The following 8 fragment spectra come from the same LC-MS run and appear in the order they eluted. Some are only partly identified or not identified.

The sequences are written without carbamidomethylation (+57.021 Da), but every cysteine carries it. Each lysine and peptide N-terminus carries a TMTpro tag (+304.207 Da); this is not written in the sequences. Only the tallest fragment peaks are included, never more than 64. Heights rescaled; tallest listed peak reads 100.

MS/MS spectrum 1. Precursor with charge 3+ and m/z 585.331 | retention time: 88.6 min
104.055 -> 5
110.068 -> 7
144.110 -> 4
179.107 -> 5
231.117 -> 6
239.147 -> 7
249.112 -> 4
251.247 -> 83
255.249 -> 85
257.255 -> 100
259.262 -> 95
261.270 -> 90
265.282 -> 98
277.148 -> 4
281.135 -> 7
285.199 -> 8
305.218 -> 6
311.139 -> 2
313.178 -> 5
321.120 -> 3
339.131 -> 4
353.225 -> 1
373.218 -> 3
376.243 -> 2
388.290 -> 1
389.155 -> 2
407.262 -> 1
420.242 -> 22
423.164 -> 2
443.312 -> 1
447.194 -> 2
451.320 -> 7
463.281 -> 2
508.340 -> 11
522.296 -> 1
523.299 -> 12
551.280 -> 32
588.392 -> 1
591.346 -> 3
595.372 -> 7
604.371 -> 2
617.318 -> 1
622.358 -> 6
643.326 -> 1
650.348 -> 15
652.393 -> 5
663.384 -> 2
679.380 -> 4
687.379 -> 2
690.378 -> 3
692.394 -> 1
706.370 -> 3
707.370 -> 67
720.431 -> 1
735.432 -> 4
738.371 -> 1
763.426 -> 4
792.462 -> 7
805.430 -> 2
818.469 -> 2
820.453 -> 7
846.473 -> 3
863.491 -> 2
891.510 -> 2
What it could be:
  DMVGIAQT(-18.01)GSGK, 90%
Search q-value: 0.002 | Order not shown by the fragments: none
Assignments: 420.242 is b1, 451.320 is y1, 508.340 is y2, 551.280 is b2, 595.372 is y3, 622.358 is a3, 650.348 is b3, 652.393 is y4, 679.380 is a4, 707.370 is b4, 735.432 is y5, 792.462 is a5, 820.453 is b5, 863.491 is y6

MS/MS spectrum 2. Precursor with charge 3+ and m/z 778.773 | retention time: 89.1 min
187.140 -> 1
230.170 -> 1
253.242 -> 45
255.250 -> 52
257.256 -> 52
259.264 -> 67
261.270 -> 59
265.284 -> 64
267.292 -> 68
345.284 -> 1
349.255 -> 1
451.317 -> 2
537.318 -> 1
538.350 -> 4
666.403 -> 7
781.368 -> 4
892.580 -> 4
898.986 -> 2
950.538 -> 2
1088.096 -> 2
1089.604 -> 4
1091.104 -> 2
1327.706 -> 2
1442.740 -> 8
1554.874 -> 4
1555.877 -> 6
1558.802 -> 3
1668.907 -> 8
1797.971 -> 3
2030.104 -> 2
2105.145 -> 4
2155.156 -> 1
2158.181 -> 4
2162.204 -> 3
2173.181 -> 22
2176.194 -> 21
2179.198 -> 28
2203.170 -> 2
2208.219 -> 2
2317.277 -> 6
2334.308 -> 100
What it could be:
  MTEDNKDLIQSK, 80%
Assignments: 451.317 is y1, 538.350 is y2, 666.403 is y3, 781.368 is b4, 892.580 is y5, 898.986 is b10²⁺, 1327.706 is b6, 1442.740 is b7, 1668.907 is b9, 2334.308 is precursor

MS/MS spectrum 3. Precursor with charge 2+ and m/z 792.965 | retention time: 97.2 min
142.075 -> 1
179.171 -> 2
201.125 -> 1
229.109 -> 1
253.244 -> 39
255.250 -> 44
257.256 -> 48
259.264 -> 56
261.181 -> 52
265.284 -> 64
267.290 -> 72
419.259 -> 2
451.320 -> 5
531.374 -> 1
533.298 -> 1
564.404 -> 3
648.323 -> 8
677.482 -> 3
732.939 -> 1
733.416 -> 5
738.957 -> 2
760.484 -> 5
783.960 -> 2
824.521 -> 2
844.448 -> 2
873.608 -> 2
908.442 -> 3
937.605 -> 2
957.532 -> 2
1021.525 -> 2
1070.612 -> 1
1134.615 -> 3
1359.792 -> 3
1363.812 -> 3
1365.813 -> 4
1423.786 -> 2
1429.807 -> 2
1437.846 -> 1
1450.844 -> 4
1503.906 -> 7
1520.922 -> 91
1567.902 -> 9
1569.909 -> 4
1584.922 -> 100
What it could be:
  NNDIM(+15.99)LIK, 90%
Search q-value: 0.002 | Order not shown by the fragments: none
Assignments: 419.259 is b1, 451.320 is y1, 533.298 is b2, 564.404 is y2, 648.323 is b3, 677.482 is y3, 783.960 is precursor-H2O²⁺, 824.521 is y4, 844.448 is b5-CH4SO, 873.608 is y5-CH4SO, 908.442 is b5, 937.605 is y5, 957.532 is b6-CH4SO, 1021.525 is b6, 1070.612 is b7-CH4SO, 1134.615 is b7, 1584.922 is precursor

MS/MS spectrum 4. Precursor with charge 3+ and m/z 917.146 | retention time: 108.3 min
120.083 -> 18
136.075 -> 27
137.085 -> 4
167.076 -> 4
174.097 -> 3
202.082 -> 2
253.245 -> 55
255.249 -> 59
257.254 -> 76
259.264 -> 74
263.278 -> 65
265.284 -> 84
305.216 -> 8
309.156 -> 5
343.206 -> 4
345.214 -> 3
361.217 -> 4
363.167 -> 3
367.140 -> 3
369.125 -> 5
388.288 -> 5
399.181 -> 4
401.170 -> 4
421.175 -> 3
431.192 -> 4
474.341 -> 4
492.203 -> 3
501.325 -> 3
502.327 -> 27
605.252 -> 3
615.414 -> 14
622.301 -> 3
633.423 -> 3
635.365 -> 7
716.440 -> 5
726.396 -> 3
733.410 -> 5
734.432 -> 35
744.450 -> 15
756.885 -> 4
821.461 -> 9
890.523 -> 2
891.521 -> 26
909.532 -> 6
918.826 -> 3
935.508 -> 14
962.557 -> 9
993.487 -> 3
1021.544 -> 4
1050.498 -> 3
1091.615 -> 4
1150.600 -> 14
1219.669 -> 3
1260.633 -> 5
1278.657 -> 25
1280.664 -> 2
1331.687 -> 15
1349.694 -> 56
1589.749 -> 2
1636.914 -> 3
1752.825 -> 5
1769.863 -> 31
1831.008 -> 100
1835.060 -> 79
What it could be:
  QTTVSNSQQAYQEAFEIS(-18.01)K, 85%
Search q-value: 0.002 | Order not shown by the fragments: Q1-T3, S7-Q8, Y11-E13, F15-E16, I17-K19
Assignments: 136.075 is imm Y, 305.216 is whole tag, 363.167 is int QAY, 492.203 is int AYQE, 502.327 is y2-H2O, 615.414 is y3-H2O, 633.423 is y3, 635.365 is b3, 734.432 is b4, 744.450 is y4-H2O, 821.461 is b5, 891.521 is y5-H2O, 909.532 is y5, 935.508 is b6, 962.557 is y6-H2O, 1150.600 is b8, 1219.669 is y8-H2O, 1278.657 is b9, 1331.687 is b10-H2O, 1349.694 is b10, 1752.825 is b13-NH3, 1769.863 is b13

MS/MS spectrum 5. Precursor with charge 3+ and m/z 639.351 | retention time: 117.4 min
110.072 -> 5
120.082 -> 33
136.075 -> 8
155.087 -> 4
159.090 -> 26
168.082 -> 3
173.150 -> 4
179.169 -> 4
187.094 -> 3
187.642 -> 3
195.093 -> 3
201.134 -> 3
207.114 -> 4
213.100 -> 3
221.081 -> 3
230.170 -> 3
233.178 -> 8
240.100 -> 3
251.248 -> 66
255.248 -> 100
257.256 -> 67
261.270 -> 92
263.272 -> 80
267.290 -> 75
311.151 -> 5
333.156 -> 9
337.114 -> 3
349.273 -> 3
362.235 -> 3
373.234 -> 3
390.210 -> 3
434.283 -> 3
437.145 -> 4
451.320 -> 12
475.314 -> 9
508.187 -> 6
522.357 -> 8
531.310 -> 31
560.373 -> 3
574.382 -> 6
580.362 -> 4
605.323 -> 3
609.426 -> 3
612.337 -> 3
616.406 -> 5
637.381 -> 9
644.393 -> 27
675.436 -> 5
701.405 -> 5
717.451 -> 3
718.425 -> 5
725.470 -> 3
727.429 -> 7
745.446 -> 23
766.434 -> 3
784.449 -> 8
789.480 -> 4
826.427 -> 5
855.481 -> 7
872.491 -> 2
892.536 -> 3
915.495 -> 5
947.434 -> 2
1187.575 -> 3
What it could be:
  PELTQQMFDAK, 99%
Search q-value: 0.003 | Order not shown by the fragments: P1-E2
Assignments: 120.082 is imm F, 451.320 is y1, 522.357 is y2, 531.310 is b2, 616.406 is a3, 637.381 is y3, 644.393 is b3, 717.451 is a4, 727.429 is b4-H2O, 745.446 is b4, 766.434 is y4-H2O, 784.449 is y4, 855.481 is b5-H2O, 915.495 is y5

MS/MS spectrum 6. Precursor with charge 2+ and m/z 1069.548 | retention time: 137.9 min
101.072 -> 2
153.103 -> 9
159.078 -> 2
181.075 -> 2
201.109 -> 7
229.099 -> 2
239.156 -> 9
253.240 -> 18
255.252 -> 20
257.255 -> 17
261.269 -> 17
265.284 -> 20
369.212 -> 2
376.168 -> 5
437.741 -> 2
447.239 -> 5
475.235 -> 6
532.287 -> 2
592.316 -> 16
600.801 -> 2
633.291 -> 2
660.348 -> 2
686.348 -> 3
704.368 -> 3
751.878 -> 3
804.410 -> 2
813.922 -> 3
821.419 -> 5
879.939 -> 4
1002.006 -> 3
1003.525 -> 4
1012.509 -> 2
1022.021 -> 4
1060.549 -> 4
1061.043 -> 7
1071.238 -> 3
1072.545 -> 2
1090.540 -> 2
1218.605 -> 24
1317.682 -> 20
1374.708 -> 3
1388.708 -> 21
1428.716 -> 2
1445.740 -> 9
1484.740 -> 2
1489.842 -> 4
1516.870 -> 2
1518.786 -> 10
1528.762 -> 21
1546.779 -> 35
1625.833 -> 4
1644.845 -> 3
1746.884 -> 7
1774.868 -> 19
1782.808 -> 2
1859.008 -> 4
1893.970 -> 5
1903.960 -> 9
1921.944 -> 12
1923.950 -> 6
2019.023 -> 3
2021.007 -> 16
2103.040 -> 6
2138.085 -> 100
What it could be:
  GHVFEESQVAGTPMFVV, 99%
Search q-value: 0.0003 | Order not shown by the fragments: G1-E6, P13-M14
Assignments: 101.072 is imm Q, 159.078 is int GT, 229.099 is int PM, 376.168 is int PMF, 475.235 is int PMFV, 592.316 is y5, 600.801 is b8-H2O²⁺, 686.348 is b10-NH3²⁺, 821.419 is y8, 879.939 is y16-H2O²⁺, 1002.006 is b16-H2O²⁺, 1003.525 is b6, 1060.549 is precursor-H2O²⁺, 1061.043 is precursor-NH3²⁺, 1072.545 is b7-H2O, 1090.540 is b7, 1218.605 is b8, 1317.682 is b9, 1388.708 is b10, 1428.716 is b11-NH3, 1445.740 is b11, 1518.786 is a12, 1528.762 is b12-H2O, 1546.779 is b12, 1625.833 is b13-H2O, 1746.884 is a14, 1774.868 is b14, 1921.944 is b15, 2021.007 is b16, 2138.085 is precursor

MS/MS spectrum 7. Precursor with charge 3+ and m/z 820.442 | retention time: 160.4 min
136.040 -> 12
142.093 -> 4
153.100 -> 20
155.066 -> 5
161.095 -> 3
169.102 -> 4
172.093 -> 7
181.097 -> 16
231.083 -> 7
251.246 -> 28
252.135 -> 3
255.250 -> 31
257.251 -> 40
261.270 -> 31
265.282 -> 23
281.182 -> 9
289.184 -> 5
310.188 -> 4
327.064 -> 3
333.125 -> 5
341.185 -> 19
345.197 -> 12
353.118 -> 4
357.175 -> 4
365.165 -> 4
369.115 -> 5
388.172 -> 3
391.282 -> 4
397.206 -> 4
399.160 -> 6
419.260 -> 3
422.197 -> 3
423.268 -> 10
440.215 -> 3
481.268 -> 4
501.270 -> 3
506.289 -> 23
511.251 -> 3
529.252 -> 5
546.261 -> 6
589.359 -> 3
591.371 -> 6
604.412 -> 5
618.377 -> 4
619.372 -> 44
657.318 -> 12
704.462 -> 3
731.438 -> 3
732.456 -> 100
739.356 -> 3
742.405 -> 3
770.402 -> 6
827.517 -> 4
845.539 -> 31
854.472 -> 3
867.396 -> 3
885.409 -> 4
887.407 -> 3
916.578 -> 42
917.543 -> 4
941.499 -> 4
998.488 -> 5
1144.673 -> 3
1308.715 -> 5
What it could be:
  NSLLIAPMPTASTAQILGNNE, 90%
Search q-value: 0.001 | Order not shown by the fragments: P7-M8, P9-E21
Assignments: 357.175 is int PTAS, 419.260 is b1, 506.289 is b2, 591.371 is a3, 619.372 is b3, 704.462 is a4, 732.456 is b4, 845.539 is b5, 916.578 is b6, 1144.673 is b8

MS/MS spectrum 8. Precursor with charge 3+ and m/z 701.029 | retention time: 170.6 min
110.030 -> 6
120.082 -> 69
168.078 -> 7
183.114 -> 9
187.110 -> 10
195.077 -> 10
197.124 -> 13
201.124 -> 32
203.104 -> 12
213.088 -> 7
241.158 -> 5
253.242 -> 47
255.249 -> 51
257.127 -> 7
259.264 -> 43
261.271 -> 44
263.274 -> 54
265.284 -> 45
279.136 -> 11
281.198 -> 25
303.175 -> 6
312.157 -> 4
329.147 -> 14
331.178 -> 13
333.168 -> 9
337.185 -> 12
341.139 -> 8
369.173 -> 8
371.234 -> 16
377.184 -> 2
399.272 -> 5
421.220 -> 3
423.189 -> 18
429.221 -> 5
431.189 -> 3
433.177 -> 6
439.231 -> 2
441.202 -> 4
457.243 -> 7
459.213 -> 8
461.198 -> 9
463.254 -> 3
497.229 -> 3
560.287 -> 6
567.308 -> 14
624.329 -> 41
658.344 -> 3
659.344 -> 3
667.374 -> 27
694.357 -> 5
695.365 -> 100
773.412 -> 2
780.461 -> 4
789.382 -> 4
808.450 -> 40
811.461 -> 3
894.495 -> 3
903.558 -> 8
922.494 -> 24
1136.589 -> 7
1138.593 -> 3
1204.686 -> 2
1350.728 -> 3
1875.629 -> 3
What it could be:
  FDGALNVDLTEFQTNL, 80%
Assignments: 120.082 is imm F, 329.147 is int NVD, 377.184 is int FQT, 457.243 is y4-H2O, 567.308 is b2, 624.329 is b3, 667.374 is a4, 695.365 is b4, 808.450 is b5, 894.495 is a6, 922.494 is b6, 1136.589 is b8, 1350.728 is b10

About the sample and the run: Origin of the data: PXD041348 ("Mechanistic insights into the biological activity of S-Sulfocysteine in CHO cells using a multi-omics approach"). The sample was taken from Cricetulus griseus. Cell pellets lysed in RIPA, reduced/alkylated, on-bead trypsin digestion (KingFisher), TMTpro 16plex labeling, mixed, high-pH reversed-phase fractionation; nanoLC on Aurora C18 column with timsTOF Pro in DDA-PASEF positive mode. The protease here was trypsin. Acquisition instrument: timsTOF Pro.